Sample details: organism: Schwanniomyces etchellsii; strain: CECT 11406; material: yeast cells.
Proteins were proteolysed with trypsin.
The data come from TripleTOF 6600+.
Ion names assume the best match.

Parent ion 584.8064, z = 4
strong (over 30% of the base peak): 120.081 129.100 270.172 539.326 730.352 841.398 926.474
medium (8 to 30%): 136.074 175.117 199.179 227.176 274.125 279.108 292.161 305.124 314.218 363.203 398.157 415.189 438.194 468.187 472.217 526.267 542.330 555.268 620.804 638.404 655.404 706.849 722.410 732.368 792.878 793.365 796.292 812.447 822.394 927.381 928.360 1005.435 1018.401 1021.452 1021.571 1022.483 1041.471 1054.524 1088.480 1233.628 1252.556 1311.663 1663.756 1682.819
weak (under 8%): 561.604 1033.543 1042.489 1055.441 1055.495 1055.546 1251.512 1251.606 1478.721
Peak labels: y1 +R (175.117), y7 (926.474), y8 +Q (1054.524), y9 2+ +W (620.804), y10 +A (1311.663), y11 2+ +T (706.849), y13 2+ +DG (792.878), y14 2+ +P (841.398), b5 (542.330), b6 +L (655.404), y14-H2O (1663.756), imm. F (120.081)
Ranked matches:
1. VKVTNLPDGTAWQDFKDFVR (prob. 90%)
PTMs: none
Calculated monoisotopic mass: 2335.1961 Da
Precursor mass error: +0.2 ppm
Matched intensity: 32%
Bond coverage: 9 of 19
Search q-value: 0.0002
Measured neutral mass: 2335.196 Da